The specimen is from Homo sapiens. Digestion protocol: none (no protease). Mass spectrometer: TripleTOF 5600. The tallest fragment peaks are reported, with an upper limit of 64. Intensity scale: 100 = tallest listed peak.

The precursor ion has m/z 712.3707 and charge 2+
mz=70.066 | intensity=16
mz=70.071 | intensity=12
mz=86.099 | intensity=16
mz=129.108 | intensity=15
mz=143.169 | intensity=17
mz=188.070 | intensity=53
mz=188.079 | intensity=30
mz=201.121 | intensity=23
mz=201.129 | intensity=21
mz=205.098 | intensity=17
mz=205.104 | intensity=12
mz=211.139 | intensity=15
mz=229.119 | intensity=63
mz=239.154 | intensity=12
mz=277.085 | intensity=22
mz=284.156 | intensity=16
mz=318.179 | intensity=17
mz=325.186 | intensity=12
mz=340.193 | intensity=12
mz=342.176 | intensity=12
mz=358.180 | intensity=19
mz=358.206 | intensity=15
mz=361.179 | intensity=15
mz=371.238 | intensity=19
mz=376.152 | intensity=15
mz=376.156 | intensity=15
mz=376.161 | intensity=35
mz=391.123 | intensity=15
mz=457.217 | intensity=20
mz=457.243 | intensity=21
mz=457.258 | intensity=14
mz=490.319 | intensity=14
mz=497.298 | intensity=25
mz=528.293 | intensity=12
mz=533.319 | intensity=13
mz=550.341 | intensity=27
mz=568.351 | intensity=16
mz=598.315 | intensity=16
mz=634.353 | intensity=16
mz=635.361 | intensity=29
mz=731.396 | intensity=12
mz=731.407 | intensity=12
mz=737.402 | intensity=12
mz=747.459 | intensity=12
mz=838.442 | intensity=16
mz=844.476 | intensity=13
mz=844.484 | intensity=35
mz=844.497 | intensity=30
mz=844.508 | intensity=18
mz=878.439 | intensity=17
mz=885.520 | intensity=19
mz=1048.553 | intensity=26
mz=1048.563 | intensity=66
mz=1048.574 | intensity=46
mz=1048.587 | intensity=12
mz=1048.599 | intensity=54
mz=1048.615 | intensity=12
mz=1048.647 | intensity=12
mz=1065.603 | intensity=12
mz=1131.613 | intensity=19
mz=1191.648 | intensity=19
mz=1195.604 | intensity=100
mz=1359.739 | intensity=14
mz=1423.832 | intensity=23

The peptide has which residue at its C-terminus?
Tryptophan (W).

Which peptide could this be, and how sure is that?
VEM[Oxidation]PLTGKAYLW
Probability: 99%

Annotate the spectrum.
P immonium at 70.066 | L/I immonium at 86.099 | a2 at 201.121 | y1 at 205.098 | b2 at 229.119 | y2 at 318.179 | int(M[Oxidation]PL) at 358.180 | int(TGKA) at 358.206 | b3 at 376.152 | int(PLTGKA) at 568.351 | y10²⁺ at 598.315 | y6 at 737.402 | y7 at 838.442 | y9 at 1048.587 | y10-CH4SO at 1131.613

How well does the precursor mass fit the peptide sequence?
Expected m/z 712.3681; deviation +3.6 ppm.

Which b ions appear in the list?
b2 and b3.